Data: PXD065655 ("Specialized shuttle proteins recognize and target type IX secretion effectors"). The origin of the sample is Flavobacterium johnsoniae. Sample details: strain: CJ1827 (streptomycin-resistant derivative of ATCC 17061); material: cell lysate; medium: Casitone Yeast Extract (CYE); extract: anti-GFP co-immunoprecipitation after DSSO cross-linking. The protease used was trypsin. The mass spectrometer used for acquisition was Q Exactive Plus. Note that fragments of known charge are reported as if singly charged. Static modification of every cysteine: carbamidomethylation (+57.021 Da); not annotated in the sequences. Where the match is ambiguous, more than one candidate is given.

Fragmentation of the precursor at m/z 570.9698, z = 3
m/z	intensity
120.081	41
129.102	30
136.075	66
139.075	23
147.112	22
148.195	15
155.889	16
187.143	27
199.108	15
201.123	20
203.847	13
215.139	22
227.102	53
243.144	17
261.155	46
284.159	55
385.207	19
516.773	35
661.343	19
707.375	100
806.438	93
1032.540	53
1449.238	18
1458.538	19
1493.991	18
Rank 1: ITSLTYPEVGEFLNK
Chance of being right: 0.90
Other possibilities: nothing close
Modified residues: none
Explained intensity: 81%
Cleavages seen: 6 of 14
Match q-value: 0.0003
Observed mass: 1709.888 Da
Residues the ladder does not order: I1-T2, S3-Y6, P7-E8, G10-L13
Marked peaks:
  120.081 imm. F
  129.102 y1-H2O
  136.075 imm. Y
  147.112 y1
  187.143 a2
  199.108 int(PE-CO)
  201.123 int(SL)
  215.139 b2
  227.102 int(PE)
  243.144 y2-H2O
  261.155 y2
  284.159 b3-H2O
  516.773 y9++
  707.375 y6
  806.438 y7
  1032.540 y9